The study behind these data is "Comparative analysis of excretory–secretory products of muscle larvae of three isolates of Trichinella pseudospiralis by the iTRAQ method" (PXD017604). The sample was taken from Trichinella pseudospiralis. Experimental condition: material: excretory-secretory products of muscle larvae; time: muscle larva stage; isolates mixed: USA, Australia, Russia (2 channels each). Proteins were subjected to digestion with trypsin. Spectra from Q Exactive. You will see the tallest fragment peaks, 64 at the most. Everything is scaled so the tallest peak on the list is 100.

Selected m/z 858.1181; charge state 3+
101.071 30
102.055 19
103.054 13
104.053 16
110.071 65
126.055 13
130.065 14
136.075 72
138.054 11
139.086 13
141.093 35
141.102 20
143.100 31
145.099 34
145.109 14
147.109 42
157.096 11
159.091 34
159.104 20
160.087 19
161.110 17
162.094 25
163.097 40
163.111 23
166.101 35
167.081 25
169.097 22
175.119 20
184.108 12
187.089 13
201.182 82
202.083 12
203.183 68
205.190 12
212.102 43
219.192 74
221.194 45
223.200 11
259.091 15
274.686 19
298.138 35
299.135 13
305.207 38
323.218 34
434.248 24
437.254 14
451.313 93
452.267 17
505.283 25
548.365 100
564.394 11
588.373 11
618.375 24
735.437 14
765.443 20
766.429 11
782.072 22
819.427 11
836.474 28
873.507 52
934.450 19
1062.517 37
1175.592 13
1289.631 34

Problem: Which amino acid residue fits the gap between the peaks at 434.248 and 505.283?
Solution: The step is 71.035; alanine (A) has residue mass 71.037 and matches it.

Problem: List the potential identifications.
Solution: [iTRAQ8plex]-EALFAWDSQQNSGVFHK[iTRAQ8plex], probability 99%

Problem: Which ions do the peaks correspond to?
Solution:
imm Q: 101.071
imm E: 102.055
imm H: 110.071
imm W: 159.091
b1: 434.248
y1: 451.313
b2: 505.283
y2: 588.373
b3: 618.375
y3: 735.437
b4: 765.443
b5: 836.474